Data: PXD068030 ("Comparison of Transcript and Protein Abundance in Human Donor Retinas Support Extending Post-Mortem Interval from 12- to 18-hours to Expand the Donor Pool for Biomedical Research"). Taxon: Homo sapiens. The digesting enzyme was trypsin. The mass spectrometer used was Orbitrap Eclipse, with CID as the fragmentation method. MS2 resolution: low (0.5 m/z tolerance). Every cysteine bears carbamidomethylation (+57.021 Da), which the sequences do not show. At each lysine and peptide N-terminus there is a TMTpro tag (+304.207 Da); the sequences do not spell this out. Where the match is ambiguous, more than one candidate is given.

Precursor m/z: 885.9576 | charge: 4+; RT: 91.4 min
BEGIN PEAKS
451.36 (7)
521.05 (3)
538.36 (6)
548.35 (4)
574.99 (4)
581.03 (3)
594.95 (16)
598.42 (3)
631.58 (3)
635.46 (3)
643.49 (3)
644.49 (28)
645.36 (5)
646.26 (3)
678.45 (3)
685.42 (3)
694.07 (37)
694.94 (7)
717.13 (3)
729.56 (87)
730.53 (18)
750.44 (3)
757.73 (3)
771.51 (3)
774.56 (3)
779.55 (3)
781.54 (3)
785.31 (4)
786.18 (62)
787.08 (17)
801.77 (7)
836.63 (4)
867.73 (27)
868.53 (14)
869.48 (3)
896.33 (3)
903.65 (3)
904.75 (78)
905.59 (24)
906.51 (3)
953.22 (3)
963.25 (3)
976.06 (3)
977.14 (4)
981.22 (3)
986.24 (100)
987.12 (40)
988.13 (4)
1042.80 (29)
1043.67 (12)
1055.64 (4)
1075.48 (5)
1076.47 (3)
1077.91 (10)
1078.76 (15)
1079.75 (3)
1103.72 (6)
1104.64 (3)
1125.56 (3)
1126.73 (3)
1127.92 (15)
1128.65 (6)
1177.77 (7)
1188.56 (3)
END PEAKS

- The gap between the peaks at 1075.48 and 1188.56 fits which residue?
  Peak-to-peak difference 113.08; matches leucine or isoleucine (L/I), residue mass 113.08.

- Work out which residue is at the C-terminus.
  K = lysine.

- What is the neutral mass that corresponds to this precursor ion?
  Mass (neutral) 3539.801 Da, computed as (m/z − 1.00728) × 4.

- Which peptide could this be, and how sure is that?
  #1 DPEEQGDIVVALYPYDGIHPDDLSFK (prob. 99%)

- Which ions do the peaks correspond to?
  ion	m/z
y1 +K	451.36
y2 +F	598.42
y3 +S	685.42
y7	1125.56
y13++	904.75
y14++ +Y	986.24
y15++ +L	1042.80
y16++ +A	1077.91
y17++ +V	1127.92
b7	1075.48
b8 +I	1188.56
b8++	594.95
b9++ +V	644.49
b10++ +V	694.07
b11++ +A	729.56
b12++ +L	786.18
b13++ +Y	867.73
b7 iso1	1076.47

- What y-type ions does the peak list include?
  y1, y2, y3, y7, y13, y14, y15, y16 and y17.

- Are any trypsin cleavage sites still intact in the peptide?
  Zero missed sites.